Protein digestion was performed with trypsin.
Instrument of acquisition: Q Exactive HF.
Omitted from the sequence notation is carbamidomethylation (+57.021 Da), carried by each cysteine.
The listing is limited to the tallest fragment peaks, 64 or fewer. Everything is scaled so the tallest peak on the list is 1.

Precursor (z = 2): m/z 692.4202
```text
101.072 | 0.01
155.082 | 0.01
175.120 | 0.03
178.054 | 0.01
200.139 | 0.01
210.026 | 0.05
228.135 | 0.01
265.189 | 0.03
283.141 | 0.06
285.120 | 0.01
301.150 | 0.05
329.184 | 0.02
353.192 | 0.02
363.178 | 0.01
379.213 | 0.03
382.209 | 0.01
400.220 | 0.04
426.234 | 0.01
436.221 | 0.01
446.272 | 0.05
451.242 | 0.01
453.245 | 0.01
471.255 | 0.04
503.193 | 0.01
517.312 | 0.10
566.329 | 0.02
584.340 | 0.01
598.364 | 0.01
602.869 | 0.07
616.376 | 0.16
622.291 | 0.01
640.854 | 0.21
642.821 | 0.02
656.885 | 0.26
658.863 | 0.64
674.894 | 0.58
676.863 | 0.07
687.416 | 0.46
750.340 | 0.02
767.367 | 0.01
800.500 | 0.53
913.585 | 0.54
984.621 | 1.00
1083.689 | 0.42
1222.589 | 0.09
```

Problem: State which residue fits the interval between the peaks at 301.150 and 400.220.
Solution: The gap amounts to 99.070; the matching residue is valine (V) at residue mass 99.068.

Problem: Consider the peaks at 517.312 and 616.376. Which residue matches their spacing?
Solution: The residue matching the gap of 99.064 is valine (V), residue mass 99.068.

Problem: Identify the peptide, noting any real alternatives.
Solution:
1. ATQVALLAVASLAR	99%

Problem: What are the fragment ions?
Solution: 175.120 (y1); 446.272 (y4); 517.312 (y5); 616.376 (y6); 687.416 (y7); 800.500 (y8); 913.585 (y9); 984.621 (y10); 1083.689 (y11); 301.150 (b3); 400.220 (b4); 471.255 (b5); 584.340 (b6); 598.364 (y6-H2O); 155.082 (b2-H2O); 283.141 (b3-H2O); 382.209 (b4-H2O); 453.245 (b5-H2O); 566.329 (b6-H2O); 200.139 (int(QV-CO)); 228.135 (int(QV)); 329.184 (int(TQV)); 101.072 (immonium Q)

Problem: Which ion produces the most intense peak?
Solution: m/z 984.621, ion y10, the last 10 residues (ALLAVASLAR), charge 1+.